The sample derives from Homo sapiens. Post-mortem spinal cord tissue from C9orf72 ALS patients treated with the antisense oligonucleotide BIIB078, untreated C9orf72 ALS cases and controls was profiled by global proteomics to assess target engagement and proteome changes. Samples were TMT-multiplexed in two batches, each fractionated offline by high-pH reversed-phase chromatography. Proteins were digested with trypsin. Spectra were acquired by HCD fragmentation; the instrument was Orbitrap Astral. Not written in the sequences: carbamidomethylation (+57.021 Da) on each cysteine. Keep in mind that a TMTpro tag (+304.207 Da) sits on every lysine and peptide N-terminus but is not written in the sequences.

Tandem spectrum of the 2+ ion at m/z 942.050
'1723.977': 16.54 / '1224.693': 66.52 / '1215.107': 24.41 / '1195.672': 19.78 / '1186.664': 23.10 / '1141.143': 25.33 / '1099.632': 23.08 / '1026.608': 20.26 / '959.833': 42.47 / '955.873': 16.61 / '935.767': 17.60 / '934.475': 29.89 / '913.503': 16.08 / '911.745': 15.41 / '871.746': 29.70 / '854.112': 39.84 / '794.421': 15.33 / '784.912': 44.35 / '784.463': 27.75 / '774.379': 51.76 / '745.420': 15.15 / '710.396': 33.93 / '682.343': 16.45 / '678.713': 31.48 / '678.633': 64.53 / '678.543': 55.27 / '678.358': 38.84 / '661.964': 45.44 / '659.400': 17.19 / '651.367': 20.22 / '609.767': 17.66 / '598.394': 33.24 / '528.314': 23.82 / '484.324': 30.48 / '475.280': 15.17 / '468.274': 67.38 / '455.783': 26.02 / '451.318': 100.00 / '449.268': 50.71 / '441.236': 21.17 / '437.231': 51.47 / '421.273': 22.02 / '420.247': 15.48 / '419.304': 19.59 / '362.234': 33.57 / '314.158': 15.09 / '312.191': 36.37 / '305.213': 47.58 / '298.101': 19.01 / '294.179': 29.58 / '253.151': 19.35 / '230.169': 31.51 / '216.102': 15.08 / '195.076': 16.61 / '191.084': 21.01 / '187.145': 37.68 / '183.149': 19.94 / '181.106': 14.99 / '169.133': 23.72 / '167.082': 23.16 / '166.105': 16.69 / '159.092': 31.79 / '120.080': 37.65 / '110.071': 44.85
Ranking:
- GSPLPTIEWFK [0.99]
Chemical formula: C78[13C]14H141N15[15N]4O22
Calculated mass: 1882.0850 Da
Bond coverage: 8 of 10
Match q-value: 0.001
Taxon: Homo sapiens
Neutral mass: 1882.085 Da
Cleavage: one end was not made by the enzyme
Order taken from the database: P3-L4, P5-T6
Peak assignments:
451.318 → y1
598.394 → y2
784.463 → y3
913.503 → y4
1026.608 → y5
1224.693 → y7
362.234 → b1
449.268 → b2
659.400 → b4
1099.632 → b8
528.314 → b3-H2O
421.273 → a2
294.179 → internal-LPT-H2O
312.191 → internal-LPT
441.236 → internal-PTIE
651.367 → internal-PLPTIE
774.379 → internal-PTIEWF
120.080 → F immonium
159.092 → W immonium
305.213 → whole tag